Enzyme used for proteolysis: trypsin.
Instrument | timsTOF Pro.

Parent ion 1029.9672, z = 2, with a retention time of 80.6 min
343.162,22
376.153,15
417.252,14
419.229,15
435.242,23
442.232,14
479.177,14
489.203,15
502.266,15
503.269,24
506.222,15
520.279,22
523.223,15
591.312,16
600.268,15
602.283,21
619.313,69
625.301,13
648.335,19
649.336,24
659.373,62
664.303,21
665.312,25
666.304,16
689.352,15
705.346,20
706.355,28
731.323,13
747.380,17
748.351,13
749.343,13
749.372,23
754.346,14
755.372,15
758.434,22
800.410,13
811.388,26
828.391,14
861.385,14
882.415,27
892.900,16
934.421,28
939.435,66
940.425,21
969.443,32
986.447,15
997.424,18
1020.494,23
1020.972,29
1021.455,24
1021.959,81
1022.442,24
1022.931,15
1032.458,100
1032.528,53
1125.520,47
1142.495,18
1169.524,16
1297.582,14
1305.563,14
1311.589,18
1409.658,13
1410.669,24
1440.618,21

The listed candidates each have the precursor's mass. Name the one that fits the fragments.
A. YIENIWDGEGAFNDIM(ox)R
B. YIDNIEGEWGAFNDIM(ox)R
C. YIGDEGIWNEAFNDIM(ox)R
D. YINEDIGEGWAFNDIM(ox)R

Option B, YIDNIEGEWGAFNDIM(ox)R.

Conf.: 0.99
Ions assigned: 343.162 IDN internal; 376.153 DIM(ox) internal; 435.242 y3; 489.203 b4-NH3; 506.222 b4; 591.312 a5; 602.283 b5-NH3; 619.313 b5; 664.303 y5; 731.323 b6-NH3; 747.380 y6-CH4SO; 748.351 b6; 811.388 y6; 882.415 y7; 934.421 b8; 939.435 y8; 1020.972 precursor-H2O²⁺; 1021.455 precursor-NH3²⁺; 1125.520 y9; 1311.589 y11; 1440.618 y12